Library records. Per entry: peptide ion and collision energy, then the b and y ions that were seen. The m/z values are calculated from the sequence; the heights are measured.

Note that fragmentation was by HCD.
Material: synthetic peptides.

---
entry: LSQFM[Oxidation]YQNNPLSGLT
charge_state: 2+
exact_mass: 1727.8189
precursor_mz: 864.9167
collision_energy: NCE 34
ions:
- [120.0655, 18, "y1"]
- [201.1234, 23, "b2"]
- [233.1496, 27, "y2"]
- [290.1711, 5, "y3"]
- [329.1819, 31, "b3"]
- [377.2031, 12, "y4"]
- [476.2504, 32, "b4"]
- [587.3399, 54, "y6"]
- [623.2858, 61, "b5"]
- [701.3828, 3, "y7"]
- [786.3491, 34, "b6"]
- [914.4077, 36, "b7"]
- [1028.4506, 24, "b8"]
- [1142.4935, 100, "b9"]

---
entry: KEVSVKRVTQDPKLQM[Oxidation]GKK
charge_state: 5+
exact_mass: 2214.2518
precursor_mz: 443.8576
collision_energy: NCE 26
ions:
- [147.1128, 5, "y1"]
- [240.1360, 2, "y4++"]
- [315.8565, 100, "y8+++"]
- [332.2292, 2, "y3"]
- [360.7073, 3, "y6++"]
- [424.2420, 29, "b11+++"]
- [424.7548, 6, "y7++"]
- [473.2811, 31, "y8++"]
- [479.2646, 1, "y4"]
- [543.3137, 1, "b5"]
- [558.3224, 2, "y14+++"]
- [620.3559, 2, "y16+++"]
- [635.8593, 26, "b11++"]
- [720.4073, 1, "y6"]

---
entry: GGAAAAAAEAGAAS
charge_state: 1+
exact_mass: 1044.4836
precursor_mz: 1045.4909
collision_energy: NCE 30
ions:
- [257.1244, 17, "b4"]
- [328.1616, 53, "b5"]
- [399.1987, 100, "b6"]
- [470.2358, 99, "b7"]
- [541.2729, 62, "b8"]
- [576.2624, 7, "y7"]
- [670.3155, 66, "b9"]
- [741.3526, 29, "b10"]
- [798.3741, 44, "b11"]
- [869.4112, 28, "b12"]
- [940.4483, 12, "b13"]

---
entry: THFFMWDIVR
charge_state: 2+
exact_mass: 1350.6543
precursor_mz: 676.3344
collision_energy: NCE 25
ions:
- [175.1190, 4, "y1"]
- [239.1139, 70, "b2"]
- [274.1874, 1, "y2"]
- [386.1823, 32, "b3"]
- [387.2714, 7, "y3"]
- [502.2984, 4, "y4"]
- [533.2507, 7, "b4"]
- [625.8106, 23, "y9++"]
- [664.2912, 6, "b5"]
- [688.3777, 11, "y5"]
- [819.4182, 15, "y6"]
- [850.3705, 2, "b6"]
- [965.3975, 5, "b7"]
- [966.4866, 44, "y7"]
- [1078.4814, 2, "b8"]
- [1113.5551, 100, "y8"]
- [1177.5499, 2, "b9"]

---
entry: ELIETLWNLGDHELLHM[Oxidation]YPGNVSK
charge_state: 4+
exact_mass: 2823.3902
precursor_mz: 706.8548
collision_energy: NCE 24
ions:
- [234.1448, 2, "y2"]
- [243.1339, 44, "b2"]
- [356.2180, 5, "b3"]
- [485.2606, 4, "b4"]
- [524.7477, 2, "y9++"]
- [571.6069, 4, "y15+++"]
- [586.3083, 1, "b5"]
- [601.3304, 4, "y6"]
- [609.3016, 5, "y16+++"]
- [637.8317, 1, "y11++"]
- [647.3159, 18, "y17+++"]
- [702.3530, 4, "y12++"]
- [709.3423, 61, "y18+++"]
- [747.0370, 44, "y19+++"]
- [764.3937, 2, "y7"]
- [770.8824, 4, "y13++"]
- [780.7195, 84, "y20+++"]
- [823.7338, 100, "y21+++"]
- [828.3959, 1, "y14++"]
- [856.9067, 15, "y15++"]
- [861.4285, 51, "y22+++"]
- [899.1231, 1, "y23+++"]
- [911.4291, 2, "y8"]
- [913.4487, 7, "y16++"]
- [970.4702, 12, "y17++"]
- [1063.5099, 8, "y18++"]
- [1120.0519, 2, "y19++"]
- [1170.5757, 1, "y20++"]

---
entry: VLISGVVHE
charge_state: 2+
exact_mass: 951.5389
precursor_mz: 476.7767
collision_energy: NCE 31
ions:
- [213.1598, 71, "b2"]
- [285.1194, 100, "y2"]
- [326.2438, 2, "b3"]
- [370.7005, 2, "y7++"]
- [384.1878, 28, "y3"]
- [483.2562, 3, "y4"]
- [540.2776, 22, "y5"]
- [627.3097, 73, "y6"]
- [740.3937, 69, "y7"]
- [853.4778, 10, "y8"]

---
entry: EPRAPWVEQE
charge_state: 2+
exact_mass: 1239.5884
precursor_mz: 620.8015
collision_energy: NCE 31
ions:
- [148.0604, 99, "y1"]
- [227.1026, 6, "b2"]
- [276.1190, 43, "y2"]
- [276.1505, 4, "b5++"]
- [369.1901, 2, "b6++"]
- [383.2037, 10, "b3"]
- [405.1616, 9, "y3"]
- [418.7243, 10, "b7++"]
- [454.2408, 13, "b4"]
- [483.2456, 9, "b8++"]
- [504.2300, 4, "y4"]
- [547.2749, 4, "b9++"]
- [551.2936, 4, "b5"]
- [737.3729, 49, "b6"]
- [787.3621, 5, "y6"]
- [836.4413, 100, "b7"]
- [965.4839, 61, "b8"]
- [1093.5425, 8, "b9"]

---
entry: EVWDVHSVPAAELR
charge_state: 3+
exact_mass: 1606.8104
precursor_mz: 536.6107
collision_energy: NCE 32
ions:
- [175.1190, 6, "y1"]
- [229.1183, 6, "b2"]
- [288.2030, 19, "y2"]
- [328.6899, 47, "y6++"]
- [417.2456, 6, "y3"]
- [488.2827, 23, "y4"]
- [490.2696, 17, "y9++"]
- [539.8038, 7, "y10++"]
- [559.3198, 29, "y5"]
- [597.3173, 9, "y11++"]
- [656.3726, 100, "y6"]
- [690.3569, 23, "y12++"]
- [755.4410, 9, "y7"]
- [842.4730, 28, "y8"]
- [979.5320, 7, "y9"]